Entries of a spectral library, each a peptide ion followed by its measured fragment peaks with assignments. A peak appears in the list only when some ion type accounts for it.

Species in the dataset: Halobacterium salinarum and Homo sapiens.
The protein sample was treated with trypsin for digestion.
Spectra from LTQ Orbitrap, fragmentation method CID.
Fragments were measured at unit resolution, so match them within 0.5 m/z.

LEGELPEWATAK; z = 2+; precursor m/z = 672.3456
[243.0, 7] b2
[300.0, 6] b3
[319.2, 3] y3
[390.1, 3] y4
[411.0, 8] b4-H2O
[429.1, 7] b4
[514.1, 7] a5
[524.1, 8] b5-H2O
[542.1, 21] b5
[551.2, 4] y10^2
[750.1, 3] b7-H2O
[802.3, 100] y7
[803.4, 7] y7 isotope
[897.3, 3] y8-H2O
[915.4, 36] y8
[916.4, 3] y8 isotope
[954.3, 3] b8
[1025.3, 6] b9
[1101.4, 47] y10
[1102.4, 4] y10 isotope
Estimated probability: 99%

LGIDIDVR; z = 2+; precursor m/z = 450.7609
[171.0, 6] b2
[175.0, 3] y1
[274.1, 89] y2
[283.9, 7] b3
[365.7, 26] y6^2
[389.2, 37] y3
[399.1, 21] b4
[441.7, 9] precursor-H2O^2
[502.2, 33] y4
[512.0, 12] b5
[609.1, 4] b6-H2O
[617.3, 100] y5
[618.2, 2] y5 isotope
[627.2, 54] b6
[730.3, 43] y6
[787.4, 32] y7
[788.4, 1] y7 isotope
Estimated probability: 99%

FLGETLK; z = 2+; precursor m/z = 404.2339
[233.1, 27] a2
[261.0, 25] b2
[361.1, 1] y3
[547.3, 100] y5
[548.2, 6] b5
[660.3, 5] y6
Estimated probability: 99%